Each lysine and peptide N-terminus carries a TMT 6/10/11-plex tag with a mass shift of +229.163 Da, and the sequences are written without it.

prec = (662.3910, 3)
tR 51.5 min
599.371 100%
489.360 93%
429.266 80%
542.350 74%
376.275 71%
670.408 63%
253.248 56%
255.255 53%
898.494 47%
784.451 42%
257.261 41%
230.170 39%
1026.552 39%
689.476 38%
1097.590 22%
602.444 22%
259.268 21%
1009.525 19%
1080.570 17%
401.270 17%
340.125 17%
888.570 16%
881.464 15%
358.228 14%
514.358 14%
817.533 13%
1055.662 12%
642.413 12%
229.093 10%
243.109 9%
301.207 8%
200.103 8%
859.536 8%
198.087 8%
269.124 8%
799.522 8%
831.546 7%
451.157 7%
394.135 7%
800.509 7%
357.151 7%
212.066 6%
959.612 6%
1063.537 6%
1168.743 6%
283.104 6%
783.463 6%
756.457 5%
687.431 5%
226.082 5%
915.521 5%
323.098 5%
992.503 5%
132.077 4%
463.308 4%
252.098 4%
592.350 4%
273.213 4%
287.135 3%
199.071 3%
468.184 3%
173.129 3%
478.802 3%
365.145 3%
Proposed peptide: AGAIGANNQAAQSILK
Estimated probability: 0.99
PTMs: only the fixed ones | Chemical formula: C80[13C]8H151N23[15N]2O26 | Calculated mass: 1984.1471 Da | Share of listed intensity explained: 75% | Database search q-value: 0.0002
Annotation:
| m/z | ion |
|---|---|
| 376.275 | y1 |
| 489.360 | y2 |
| 602.444 | y3 |
| 689.476 | y4 |
| 817.533 | y5 |
| 888.570 | y6 |
| 959.612 | y7 |
| 301.207 | b1 |
| 358.228 | b2 |
| 429.266 | b3 |
| 542.350 | b4 |
| 599.371 | b5 |
| 670.408 | b6 |
| 784.451 | b7 |
| 898.494 | b8 |
| 1026.552 | b9 |
| 1097.590 | b10 |
| 799.522 | y5-H2O |
| 800.509 | y5-NH3 |
| 592.350 | y9-H2O^2 |
| 881.464 | b8-NH3 |
| 1009.525 | b9-NH3 |
| 1080.570 | b10-NH3 |
| 273.213 | a1 |
| 401.270 | a3 |
| 514.358 | a4 |
| 642.413 | a6 |
| 756.457 | a7 |
| 200.103 | int. QA |
| 229.093 | int. NN |
| 243.109 | int. NQ |
| 269.124 | int. AQS-H2O |
| 287.135 | int. AQS |
| 357.151 | int. NNQ |
| 230.170 | cleaved tag |

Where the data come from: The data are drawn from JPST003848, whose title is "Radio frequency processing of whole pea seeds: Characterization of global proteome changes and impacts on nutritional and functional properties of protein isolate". Organism(s): Lathyrus oleraceus subsp. oleraceus. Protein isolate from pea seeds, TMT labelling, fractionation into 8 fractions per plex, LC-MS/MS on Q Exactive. Experimental condition: material: seed protein isolate. Enzyme used for proteolysis: trypsin. Mass spectrometer used: Q Exactive.